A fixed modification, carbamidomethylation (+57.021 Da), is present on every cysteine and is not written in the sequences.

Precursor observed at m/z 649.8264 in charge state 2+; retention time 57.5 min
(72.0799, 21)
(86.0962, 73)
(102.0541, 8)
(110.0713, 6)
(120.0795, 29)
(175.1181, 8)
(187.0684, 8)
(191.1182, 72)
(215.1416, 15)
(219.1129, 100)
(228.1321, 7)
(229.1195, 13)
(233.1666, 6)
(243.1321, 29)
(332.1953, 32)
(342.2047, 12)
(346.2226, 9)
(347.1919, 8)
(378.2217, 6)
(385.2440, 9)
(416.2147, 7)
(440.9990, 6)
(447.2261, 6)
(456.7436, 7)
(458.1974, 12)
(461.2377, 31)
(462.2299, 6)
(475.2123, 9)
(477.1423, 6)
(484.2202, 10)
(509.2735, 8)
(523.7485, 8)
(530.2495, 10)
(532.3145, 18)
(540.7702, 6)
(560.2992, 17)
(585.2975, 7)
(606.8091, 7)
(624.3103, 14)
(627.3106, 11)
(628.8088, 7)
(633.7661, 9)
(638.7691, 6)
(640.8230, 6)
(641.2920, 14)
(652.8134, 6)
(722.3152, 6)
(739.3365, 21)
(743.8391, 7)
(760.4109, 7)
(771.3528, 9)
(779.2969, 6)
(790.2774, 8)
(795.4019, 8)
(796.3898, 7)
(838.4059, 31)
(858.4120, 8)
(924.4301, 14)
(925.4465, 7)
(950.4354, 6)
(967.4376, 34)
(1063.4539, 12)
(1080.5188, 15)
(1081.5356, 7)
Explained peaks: 72.0799 immonium V, 86.0962 immonium L/I, 102.0541 immonium E, 120.0795 immonium F, 175.1181 y1, 191.1182 a2, 219.1129 b2, 229.1195 int(EV), 243.1321 int(LE), 332.1953 b3, 346.2226 y2, 461.2377 b4, 484.2202 y7^2, 509.2735 y3, 532.3145 a5, 540.7702 y8^2, 560.2992 b5, 624.3103 y4, 640.8230 parent-H2O^2, 722.3152 y5-NH3, 739.3365 y5, 838.4059 y6, 950.4354 y7-NH3, 967.4376 y7, 1080.5188 y8
Best match: AFLEVDDYK[Carbamyl]R
Confidence: high, 90%
PTMs: carbamylation on K9 | Intensity explained: 66% | Backbone bonds with an ion: 8 of 9 | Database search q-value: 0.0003 | Protein match: Phosphoesterase (hflC, I3R2N0) | Location: 109-118 | Protein's organism: Haloferax mediterranei

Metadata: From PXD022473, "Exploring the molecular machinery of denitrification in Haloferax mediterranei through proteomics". Species of origin: Haloferax mediterranei ATCC 33500. Experimental condition: strain: R-4 (ATCC 33500); material: membrane fraction (detergent micelles); genotype: wild type; treatment: anaerobic with 50 mM nitrate (denitrifying); time: 6 days anaerobic incubation; medium: 20% salt water with 0.5% yeast extract; extract: Triton X-100 solubilised membrane proteins; method: reversed-phase peptide LC, positive ESI QTOF, Auto MS/MS. Proteins were subjected to digestion with trypsin. The fragments were produced by CID.